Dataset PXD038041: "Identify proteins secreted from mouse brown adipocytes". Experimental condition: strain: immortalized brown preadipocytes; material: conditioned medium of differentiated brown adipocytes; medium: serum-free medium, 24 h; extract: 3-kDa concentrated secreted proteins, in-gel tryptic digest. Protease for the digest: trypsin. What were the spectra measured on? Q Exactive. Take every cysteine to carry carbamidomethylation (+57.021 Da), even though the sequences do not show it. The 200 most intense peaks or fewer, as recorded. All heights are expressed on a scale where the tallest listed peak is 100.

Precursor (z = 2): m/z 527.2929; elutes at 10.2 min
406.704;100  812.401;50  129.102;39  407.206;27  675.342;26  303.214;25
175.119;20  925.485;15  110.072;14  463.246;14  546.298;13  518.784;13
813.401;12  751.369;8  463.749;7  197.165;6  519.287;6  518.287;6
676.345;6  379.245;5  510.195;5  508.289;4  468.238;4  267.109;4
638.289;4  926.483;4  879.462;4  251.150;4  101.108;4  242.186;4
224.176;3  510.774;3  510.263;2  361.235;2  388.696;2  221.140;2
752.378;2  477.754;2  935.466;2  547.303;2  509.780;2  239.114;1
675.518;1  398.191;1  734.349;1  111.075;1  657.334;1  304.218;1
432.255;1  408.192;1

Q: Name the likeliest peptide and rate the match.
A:
* KIHENEKR (99%)

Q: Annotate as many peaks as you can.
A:
101.108 a1
110.072 Imm-H
111.075 Imm-H iso1
175.119 y1
224.176 b2-H2O
239.114 internal HE-CO
242.186 b2
251.150 internal IH
267.109 internal HE
303.214 y2
304.218 y2 iso1
361.235 b3-H2O
379.245 b3
398.191 y6-NH3^2
406.704 y6^2
407.206 y6^2 iso1
432.255 y3
463.246 y7^2
463.749 y7^2 iso1
508.289 b4
510.195 internal HENE
518.287 p-H2O^2
518.784 p-NH3^2
519.287 p-NH3^2 iso1
546.298 y4
547.303 y4 iso1
657.334 y5-H2O
675.342 y5
676.345 y5 iso1
734.349 b6-NH3
751.369 b6
752.378 b6 iso1
812.401 y6
813.401 y6 iso1
879.462 b7
925.485 y7
926.483 y7 iso1

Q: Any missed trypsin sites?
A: Number missed: 2, directly after K1 and K7.